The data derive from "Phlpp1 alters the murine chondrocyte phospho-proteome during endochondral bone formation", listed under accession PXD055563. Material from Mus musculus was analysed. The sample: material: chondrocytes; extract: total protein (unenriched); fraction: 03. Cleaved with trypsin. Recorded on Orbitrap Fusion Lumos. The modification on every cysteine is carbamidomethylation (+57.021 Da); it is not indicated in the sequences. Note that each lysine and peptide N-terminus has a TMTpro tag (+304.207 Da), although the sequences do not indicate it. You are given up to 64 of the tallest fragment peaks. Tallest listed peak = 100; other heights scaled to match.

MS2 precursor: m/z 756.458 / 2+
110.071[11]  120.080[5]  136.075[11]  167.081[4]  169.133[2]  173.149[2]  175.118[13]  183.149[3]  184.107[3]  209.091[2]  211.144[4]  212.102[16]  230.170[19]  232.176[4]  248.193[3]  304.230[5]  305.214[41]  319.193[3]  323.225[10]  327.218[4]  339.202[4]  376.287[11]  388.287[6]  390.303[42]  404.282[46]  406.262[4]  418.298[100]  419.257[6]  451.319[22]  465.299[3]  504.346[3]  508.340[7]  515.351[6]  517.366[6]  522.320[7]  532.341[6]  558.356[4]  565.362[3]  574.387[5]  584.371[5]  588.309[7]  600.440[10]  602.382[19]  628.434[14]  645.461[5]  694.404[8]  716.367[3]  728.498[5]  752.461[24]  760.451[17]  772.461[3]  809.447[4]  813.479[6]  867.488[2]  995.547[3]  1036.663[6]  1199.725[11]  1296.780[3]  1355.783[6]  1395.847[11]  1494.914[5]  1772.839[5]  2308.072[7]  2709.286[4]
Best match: LVGADPFGK (99%)
PTMs: only the fixed ones
Theoretical neutral mass: 1510.9005 Da
Explained intensity: 42%
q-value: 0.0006
Source protein: Procollagen galactosyltransferase 2 (Colgalt2, Q6NVG7)
Precursor neutral mass: 1510.901 Da
Stretches of unproven order: P6-F7
Fragment matches:
110.071[11][?]  120.080[5][F immonium]  136.075[11][?]  167.081[4][?]  169.133[2][?]  173.149[2][?]  175.118[13][?]  183.149[3][?]  184.107[3][?]  209.091[2][?]  211.144[4][?]  212.102[16][?]  230.170[19][?]  232.176[4][?]  248.193[3][?]  304.230[5][?]  305.214[41][whole tag]  319.193[3][?]  323.225[10][?]  327.218[4][?]  339.202[4][?]  376.287[11][?]  388.287[6][?]  390.303[42][a1]  404.282[46][?]  406.262[4][?]  418.298[100][b1]  419.257[6][?]  451.319[22][y1]  465.299[3][?]  504.346[3][?]  508.340[7][y2]  515.351[6][?]  517.366[6][b2]  522.320[7][?]  532.341[6][?]  558.356[4][?]  565.362[3][?]  574.387[5][b3]  584.371[5][?]  588.309[7][?]  600.440[10][?]  602.382[19][?]  628.434[14][?]  645.461[5][?]  694.404[8][?]  716.367[3][?]  728.498[5][?]  752.461[24][y4]  760.451[17][b5]  772.461[3][?]  809.447[4][?]  813.479[6][?]  867.488[2][y5]  995.547[3][y7]  1036.663[6][?]  1199.725[11][?]  1296.780[3][?]  1355.783[6][?]  1395.847[11][?]  1494.914[5][?]  1772.839[5][?]  2308.072[7][?]  2709.286[4][?]